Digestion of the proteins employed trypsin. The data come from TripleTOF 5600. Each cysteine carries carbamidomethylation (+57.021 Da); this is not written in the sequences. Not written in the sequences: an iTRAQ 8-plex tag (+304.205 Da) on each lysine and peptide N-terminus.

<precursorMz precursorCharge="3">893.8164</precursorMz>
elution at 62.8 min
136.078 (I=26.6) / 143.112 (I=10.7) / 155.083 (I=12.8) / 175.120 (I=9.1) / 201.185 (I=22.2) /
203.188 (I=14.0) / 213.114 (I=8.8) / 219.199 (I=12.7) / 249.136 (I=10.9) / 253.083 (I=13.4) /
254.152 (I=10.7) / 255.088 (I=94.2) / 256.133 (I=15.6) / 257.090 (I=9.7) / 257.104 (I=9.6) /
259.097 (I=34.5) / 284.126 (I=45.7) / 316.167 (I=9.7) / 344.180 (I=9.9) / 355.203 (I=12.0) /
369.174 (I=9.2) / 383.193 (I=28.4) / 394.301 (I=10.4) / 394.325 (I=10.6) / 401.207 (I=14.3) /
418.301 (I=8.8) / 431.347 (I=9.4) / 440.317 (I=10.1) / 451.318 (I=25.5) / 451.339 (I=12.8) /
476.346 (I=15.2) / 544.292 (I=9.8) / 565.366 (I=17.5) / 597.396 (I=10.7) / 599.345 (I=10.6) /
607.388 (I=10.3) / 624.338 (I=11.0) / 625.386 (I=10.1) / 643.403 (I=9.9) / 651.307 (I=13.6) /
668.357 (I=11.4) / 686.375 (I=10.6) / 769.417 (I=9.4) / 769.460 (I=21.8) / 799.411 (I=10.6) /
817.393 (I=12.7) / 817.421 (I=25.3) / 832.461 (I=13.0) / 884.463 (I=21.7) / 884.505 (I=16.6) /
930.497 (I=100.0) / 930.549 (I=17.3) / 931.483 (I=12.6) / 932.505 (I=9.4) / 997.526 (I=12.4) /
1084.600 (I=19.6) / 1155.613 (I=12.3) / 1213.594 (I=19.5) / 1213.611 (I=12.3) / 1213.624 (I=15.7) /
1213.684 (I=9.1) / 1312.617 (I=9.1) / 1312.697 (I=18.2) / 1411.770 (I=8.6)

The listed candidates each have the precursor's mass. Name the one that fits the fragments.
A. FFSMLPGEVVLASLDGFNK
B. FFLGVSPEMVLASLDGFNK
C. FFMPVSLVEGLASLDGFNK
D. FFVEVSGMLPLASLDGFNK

A = FFSMLPGEVVLASLDGFNK. How many b and y ions does each candidate match? 13 for A, 9 for B, 8 for C and 8 for D.

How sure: 0.99
Peaks accounted for: 284.126: int. PGE, 383.193: int. PGEV, 451.318: y1, 565.366: y2, 599.345: b2, 686.375: b3, 769.460: y4, 799.411: b4-H2O, 817.421: b4, 884.463: y5, 930.497: b5, 1084.600: b7, 1155.613: y8, 1213.624: b8, 1312.697: b9, 1411.770: b10